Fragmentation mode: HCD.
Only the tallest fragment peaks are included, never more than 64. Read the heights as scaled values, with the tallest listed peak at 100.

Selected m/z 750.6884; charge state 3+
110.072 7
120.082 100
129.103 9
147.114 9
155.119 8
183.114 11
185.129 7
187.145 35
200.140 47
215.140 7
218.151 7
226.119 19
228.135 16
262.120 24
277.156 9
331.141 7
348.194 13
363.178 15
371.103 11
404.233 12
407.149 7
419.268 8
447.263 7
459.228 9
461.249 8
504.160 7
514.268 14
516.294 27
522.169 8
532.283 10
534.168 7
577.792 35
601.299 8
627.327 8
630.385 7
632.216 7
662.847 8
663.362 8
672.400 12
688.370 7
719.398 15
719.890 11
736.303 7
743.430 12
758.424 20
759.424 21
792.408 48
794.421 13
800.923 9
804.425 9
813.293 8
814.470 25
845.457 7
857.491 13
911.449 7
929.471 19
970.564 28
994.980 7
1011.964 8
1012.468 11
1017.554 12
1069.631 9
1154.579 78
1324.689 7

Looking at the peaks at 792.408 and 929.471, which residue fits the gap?
Spacing 137.063 -> histidine (H), residue mass 137.059.

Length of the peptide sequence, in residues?
Its length is 18 residues.

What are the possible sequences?
[Acetyl]-GFC[Carbamidomethyl]DQYLAVPQHPYQWAK, probability 99%

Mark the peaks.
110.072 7 imm H
120.082 100 imm F
129.103 9 y1-H2O
147.114 9 y1
155.119 8 unassigned
183.114 11 unassigned
185.129 7 internal-LA
187.145 35 unassigned
200.140 47 y2-H2O
215.140 7 unassigned
218.151 7 y2
226.119 19 internal-PQ
228.135 16 unassigned
262.120 24 unassigned
277.156 9 internal-YL
331.141 7 unassigned
348.194 13 internal-YLA
363.178 15 internal-PQH
371.103 11 unassigned
404.233 12 y3
407.149 7 unassigned
419.268 8 unassigned
447.263 7 internal-YLAV
459.228 9 unassigned
461.249 8 unassigned
504.160 7 b4-H2O
514.268 14 unassigned
516.294 27 unassigned
522.169 8 b4
532.283 10 unassigned
534.168 7 unassigned
577.792 35 y9^2
601.299 8 unassigned
627.327 8 y10^2
630.385 7 unassigned
632.216 7 b5-H2O
662.847 8 y11^2
663.362 8 unassigned
672.400 12 unassigned
688.370 7 unassigned
719.398 15 y12^2
719.890 11 unassigned
736.303 7 unassigned
743.430 12 unassigned
758.424 20 unassigned
759.424 21 unassigned
792.408 48 y6
794.421 13 unassigned
800.923 9 y13^2
804.425 9 unassigned
813.293 8 b6
814.470 25 unassigned
845.457 7 unassigned
857.491 13 unassigned
911.449 7 unassigned
929.471 19 y7
970.564 28 unassigned
994.980 7 unassigned
1011.964 8 unassigned
1012.468 11 unassigned
1017.554 12 unassigned
1069.631 9 unassigned
1154.579 78 y9
1324.689 7 y11